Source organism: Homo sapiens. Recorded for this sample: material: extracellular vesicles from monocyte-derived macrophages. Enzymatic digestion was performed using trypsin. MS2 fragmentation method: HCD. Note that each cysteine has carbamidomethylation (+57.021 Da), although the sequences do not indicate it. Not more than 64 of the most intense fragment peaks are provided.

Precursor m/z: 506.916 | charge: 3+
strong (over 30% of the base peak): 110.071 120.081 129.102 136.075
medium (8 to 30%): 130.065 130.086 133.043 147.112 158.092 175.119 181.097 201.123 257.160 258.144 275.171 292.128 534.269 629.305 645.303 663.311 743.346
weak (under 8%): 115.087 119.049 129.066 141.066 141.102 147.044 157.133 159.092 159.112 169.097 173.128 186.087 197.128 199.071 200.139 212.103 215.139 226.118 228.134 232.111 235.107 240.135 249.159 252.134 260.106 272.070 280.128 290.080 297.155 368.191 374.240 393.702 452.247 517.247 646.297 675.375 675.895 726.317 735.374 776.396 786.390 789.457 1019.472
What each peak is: y1-18 at 129.102 | y1-17 at 130.086 | C(cam) immonium at 133.043 | y1 at 147.112 | a2 at 158.092 | W immonium at 159.092 | b2 at 186.087 | y2-18 at 257.160 | y2-17 at 258.144 | y2 at 275.171 | b3-17 at 297.155 | y3 at 374.240 | y4-17 at 517.247 | y4 at 534.269 | b5 at 629.305 | y5-18 at 645.303 | y5 at 663.311 | b6-17 at 726.317 | b6 at 743.346 | y6 at 776.396 | y8 at 1019.472
Proposed sequence: NAKWENLECVQK (prob. 99%)
Mods: only the fixed ones
Molecular formula: C65H103N19O21S
Bond coverage: 9 of 11
From protein: Macrophage mannose receptor 1 (MRC1, P22897)
Residues whose order the peaks leave open: N1-A2, K3-W4